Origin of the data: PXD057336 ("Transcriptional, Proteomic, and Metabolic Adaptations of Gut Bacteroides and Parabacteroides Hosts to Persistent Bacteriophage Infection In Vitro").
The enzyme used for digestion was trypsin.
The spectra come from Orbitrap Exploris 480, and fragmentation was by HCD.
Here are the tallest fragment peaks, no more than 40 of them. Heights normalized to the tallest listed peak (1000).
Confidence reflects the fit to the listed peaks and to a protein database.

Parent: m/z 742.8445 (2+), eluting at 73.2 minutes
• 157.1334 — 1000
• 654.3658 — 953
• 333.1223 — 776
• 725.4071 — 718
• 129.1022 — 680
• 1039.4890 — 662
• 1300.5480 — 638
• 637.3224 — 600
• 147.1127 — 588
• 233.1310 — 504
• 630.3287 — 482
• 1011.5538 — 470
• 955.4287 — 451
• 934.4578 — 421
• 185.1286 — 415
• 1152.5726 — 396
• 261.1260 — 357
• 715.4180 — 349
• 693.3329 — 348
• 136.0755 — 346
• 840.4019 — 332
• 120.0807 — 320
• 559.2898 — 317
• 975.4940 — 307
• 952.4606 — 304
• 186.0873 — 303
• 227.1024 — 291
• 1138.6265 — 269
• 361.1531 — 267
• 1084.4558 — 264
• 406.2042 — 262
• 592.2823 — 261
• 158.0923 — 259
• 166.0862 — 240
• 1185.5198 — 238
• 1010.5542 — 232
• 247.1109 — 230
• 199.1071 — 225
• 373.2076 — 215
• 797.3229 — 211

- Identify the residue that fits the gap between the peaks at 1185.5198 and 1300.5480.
  For a gap of 115.0282, the match is aspartate (D), with residue mass 115.0269.

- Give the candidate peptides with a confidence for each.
  AIDTEDFTWGSSR
Assignment confidence: 90%

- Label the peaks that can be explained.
  120.0807 immonium F, 157.1334 a2, 158.0923 y1-NH3, 185.1286 b2, 406.2042 y4, 592.2823 y5, 693.3329 y6, 840.4019 y7, 955.4287 y8, 1185.5198 y10, 1300.5480 y11

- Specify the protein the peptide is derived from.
  DUF5723 domain-containing protein (BILFYP9_02646, A0A6N2VKB2, Bacteroides intestinalis), residues 142 to 154; number of other genes with the same peptide: 2.

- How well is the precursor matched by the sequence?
  The theoretical m/z is 742.8362, which gives an error of +11.1 ppm.